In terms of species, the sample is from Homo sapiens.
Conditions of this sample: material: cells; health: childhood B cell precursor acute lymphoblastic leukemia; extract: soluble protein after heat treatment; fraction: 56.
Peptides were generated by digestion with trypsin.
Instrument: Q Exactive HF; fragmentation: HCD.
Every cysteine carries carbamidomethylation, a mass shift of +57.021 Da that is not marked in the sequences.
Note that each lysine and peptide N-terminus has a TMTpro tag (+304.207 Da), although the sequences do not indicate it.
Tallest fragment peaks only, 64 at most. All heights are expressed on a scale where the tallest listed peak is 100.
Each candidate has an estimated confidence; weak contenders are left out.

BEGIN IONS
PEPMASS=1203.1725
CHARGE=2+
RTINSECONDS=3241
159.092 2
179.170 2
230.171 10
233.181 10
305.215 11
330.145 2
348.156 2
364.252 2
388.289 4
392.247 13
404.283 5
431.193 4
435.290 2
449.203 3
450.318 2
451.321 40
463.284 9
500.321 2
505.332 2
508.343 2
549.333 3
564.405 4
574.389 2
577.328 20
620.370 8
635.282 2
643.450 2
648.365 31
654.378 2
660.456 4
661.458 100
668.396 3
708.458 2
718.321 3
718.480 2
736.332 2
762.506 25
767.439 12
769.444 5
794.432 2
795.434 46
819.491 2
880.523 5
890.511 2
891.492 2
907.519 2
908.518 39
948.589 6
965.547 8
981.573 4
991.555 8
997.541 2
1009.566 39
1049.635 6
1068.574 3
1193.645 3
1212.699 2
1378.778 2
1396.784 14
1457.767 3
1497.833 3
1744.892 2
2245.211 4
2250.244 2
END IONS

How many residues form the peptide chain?
The peptide is 16 residues long.

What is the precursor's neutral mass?
The value is 2404.330 Da, the product of (m/z − 1.00728) and 2.

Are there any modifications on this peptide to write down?
No, there is none to report.

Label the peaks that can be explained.
y3 661.46
b5 795.43
y1 451.32
b6 908.52
b7 1009.57
b4 648.37
y4 762.51
b3 577.33
y9 1396.78
b1 392.25
a5 767.44
tag ion 305.22
b2 463.28
a4 620.37
b7-H2O 991.56
y5 948.59
y6 1049.64
a6 880.52
y2 564.41
a7 981.57
int(TPSY) 449.20
y10 1497.83
b11 1457.77
b9 1193.65
a3 549.33
y7 1212.70
int(PSY-H2O) 330.15
imm(W) 159.09
b13 1744.89
a2 435.29
y9-H2O 1378.78
a1 364.25
b6-H2O 890.51
int(PSY) 348.16
y3-H2O 643.45
b6-NH3 891.49
int(PSYTW) 635.28
int(PSYTWT) 736.33

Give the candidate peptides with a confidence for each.
1. SANAFLTPSYTWTPLK: very strong

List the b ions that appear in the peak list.
b1, b2, b3, b4, b5, b6, b7, b9, b11 and b13.

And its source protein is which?
Disks large-associated protein 5 (DLGAP5, Q15398), residues 332 to 347.

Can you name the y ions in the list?
y1, y2, y3, y4, y5, y6, y7, y9 and y10.